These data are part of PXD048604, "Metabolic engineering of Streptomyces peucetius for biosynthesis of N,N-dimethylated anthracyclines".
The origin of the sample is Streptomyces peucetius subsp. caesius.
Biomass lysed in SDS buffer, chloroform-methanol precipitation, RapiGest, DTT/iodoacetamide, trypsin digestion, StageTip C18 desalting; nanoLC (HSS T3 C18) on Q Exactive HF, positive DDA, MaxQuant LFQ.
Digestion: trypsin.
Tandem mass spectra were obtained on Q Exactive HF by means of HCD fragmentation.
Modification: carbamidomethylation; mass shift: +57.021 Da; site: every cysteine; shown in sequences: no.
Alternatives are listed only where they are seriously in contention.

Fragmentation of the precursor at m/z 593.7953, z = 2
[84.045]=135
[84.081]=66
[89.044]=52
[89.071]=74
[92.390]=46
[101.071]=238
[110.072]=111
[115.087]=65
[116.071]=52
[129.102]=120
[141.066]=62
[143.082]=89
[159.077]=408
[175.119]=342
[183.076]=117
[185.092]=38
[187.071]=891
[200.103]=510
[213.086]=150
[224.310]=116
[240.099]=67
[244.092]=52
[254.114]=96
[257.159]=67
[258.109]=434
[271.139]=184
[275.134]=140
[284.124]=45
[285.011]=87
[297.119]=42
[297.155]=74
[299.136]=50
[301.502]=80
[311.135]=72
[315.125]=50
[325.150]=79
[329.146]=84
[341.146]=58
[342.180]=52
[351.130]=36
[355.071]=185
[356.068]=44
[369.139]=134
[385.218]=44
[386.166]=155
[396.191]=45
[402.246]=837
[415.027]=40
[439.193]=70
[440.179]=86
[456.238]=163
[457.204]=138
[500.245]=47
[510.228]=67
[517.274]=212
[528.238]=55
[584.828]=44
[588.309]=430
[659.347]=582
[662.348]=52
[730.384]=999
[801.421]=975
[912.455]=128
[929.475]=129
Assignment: DAAQAAAADGAVR 99%
Modifications: none
Formula: C47H79N17O19
Monoisotopic mass: 1185.5738 Da
Precursor mass error: +1.9 ppm
Explained intensity: 79%
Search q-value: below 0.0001
Neutral mass: 1185.576 Da
Residues whose order the peaks leave open: D1-A2, G10-V12
Explained peaks:
| m/z | ion |
|---|---|
| 730.384 | y8 |
| 801.421 | y9 |
| 187.071 | b2 |
| 402.246 | y4 |
| 659.347 | y7 |
| 200.103 | internal AQ |
| 258.109 | b3 |
| 588.309 | y6 |
| 159.077 | a2 |
| 175.119 | y1 |
| 101.071 | imm. Q |
| 517.274 | y5 |
| 271.139 | internal AAQ |
| 456.238 | y10-H2O 2+ |
| 386.166 | b4 |
| 457.204 | b5 |
| 84.045 | imm. Q-NH3 |
| 369.139 | b4-NH3 |
| 929.475 | y10 |
| 912.455 | y10-NH3 |
| 143.082 | internal AA |
| 440.179 | b5-NH3 |
| 329.146 | internal AAAD |
| 439.193 | b5-H2O |
| 510.228 | b6-H2O |
| 240.099 | b3-H2O |
| 257.159 | y2-NH3 |
| 115.087 | internal AA-CO |
| 528.238 | b6 |
| 342.180 | internal AAQA |
| 244.092 | internal ADG |
| 500.245 | y5-NH3 |
| 385.218 | y4-NH3 |